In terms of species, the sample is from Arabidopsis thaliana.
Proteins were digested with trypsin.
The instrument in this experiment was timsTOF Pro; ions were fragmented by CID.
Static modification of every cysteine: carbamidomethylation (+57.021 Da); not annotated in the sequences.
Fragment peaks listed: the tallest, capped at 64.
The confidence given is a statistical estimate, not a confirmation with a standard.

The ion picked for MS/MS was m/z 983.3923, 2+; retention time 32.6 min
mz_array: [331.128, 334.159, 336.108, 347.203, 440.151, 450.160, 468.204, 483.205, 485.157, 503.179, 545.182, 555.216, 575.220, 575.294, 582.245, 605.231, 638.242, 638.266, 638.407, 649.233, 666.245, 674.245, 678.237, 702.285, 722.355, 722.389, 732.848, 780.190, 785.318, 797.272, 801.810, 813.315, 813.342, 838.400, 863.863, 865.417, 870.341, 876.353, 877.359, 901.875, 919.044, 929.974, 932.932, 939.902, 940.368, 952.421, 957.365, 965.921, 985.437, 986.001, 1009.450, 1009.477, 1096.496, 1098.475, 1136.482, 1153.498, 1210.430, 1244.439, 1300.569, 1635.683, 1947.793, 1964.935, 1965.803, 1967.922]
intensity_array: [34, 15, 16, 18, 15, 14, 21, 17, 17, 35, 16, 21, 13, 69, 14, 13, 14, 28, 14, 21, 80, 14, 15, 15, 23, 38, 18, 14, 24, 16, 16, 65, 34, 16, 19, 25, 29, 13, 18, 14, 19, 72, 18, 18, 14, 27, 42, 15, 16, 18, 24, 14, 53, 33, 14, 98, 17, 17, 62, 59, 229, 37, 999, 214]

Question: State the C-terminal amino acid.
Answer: Arginine [R].

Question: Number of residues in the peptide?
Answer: Residue count: 19.

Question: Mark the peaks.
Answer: precursor at 1965.803, y12 at 1153.498, b6 at 666.245, y6 at 575.294, b7 at 813.315, y13 at 1300.569, y16 at 1635.683, y11 at 1096.496, b9 at 957.365, b5 at 503.179, b3 at 331.128, b8 at 870.341, y9 at 952.421, y10 at 1009.450, a7 at 785.318, y7 at 722.355, y9-NH3++ at 468.204, y3 at 347.203, y18++ at 939.902, b12 at 1244.439, y12-NH3 at 1136.482

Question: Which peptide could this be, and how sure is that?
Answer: SQDGDYFGSGDDFGGNTAR 0.99

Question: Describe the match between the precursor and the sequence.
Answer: Theoretical m/z = 983.3959, thus error = -3.7 ppm.

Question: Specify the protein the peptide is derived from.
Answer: Calcium-binding EF hand family protein (ATEH1, Q9LM78), residues 826 to 844 (other genes whose proteins hold it: 4).